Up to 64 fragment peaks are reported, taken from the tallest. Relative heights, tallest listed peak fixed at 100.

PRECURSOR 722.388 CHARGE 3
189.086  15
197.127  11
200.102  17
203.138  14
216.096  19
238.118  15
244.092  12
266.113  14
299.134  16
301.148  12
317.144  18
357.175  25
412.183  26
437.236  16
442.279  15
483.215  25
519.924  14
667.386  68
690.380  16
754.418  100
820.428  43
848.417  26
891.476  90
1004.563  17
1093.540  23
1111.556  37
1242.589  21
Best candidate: TSQLNELVEFLHSPQPAVR (90%)
Mods: none
Chemical formula: C96H153N27O30
Monoisotopic mass: 2164.1277 Da
Bonds covered: 7 of 18
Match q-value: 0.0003
Source protein: Protein HGH1 (HGH1, P48362)
Position in protein: 2-20
Stretches of unproven order: T1-S2, L4-F10, P14-Q15, P16-R19
Marked peaks:
m/z 189.09: b2
m/z 216.10: internal SQ
m/z 244.09: internal NE
m/z 299.13: b3-18
m/z 317.14: b3
m/z 357.18: internal LNE
m/z 437.24: y8-18^2+
m/z 442.28: y4
m/z 667.39: y6
m/z 754.42: y7
m/z 891.48: y8
m/z 1004.56: y9

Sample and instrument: The sample originates from Saccharomyces cerevisiae. Sample conditions: strain: BY4741; material: cells; genotype: ARD1-protein A tagged; treatment: bait Ard1p (NatA); extract: IgG affinity purification of translating ribosomes (sel-TRAP). The peptides come from proteins digested with trypsin. Which instrument and fragmentation? Q Exactive and HCD.